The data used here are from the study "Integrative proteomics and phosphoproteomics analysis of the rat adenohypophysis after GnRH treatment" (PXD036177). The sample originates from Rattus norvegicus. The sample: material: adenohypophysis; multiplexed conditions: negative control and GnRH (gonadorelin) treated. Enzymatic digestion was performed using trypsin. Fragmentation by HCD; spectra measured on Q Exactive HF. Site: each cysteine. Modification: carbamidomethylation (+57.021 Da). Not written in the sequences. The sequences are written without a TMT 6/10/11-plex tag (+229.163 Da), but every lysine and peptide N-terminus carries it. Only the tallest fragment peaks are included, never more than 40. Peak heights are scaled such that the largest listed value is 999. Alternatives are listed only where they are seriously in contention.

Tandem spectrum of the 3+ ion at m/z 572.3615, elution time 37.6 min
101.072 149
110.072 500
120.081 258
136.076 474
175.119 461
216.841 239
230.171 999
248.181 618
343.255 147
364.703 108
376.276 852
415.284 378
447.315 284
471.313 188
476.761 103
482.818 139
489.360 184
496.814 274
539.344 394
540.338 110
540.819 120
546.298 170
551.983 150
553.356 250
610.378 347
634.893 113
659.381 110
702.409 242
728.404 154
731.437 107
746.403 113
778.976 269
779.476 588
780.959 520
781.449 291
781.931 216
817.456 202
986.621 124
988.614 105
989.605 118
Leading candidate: KLEYIYAK, 0.98
Modified residues: only the fixed ones
Molecular formula: C74[13C]12H138N13[15N]3O19
Error: -0.6 ppm
Share of listed intensity explained: 36%
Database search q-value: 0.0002
Measured neutral mass: 1714.063 Da
Order not shown by the fragments: K1-E3
What each peak is: 136.076 (imm Y); 230.171 (intact tag); 376.276 (y(1)); 415.284 (b(3)^2); 447.315 (y(2)); 496.814 (b(4)^2); 553.356 (b(5)^2); 610.378 (y(3)); 634.893 (b(6)^2)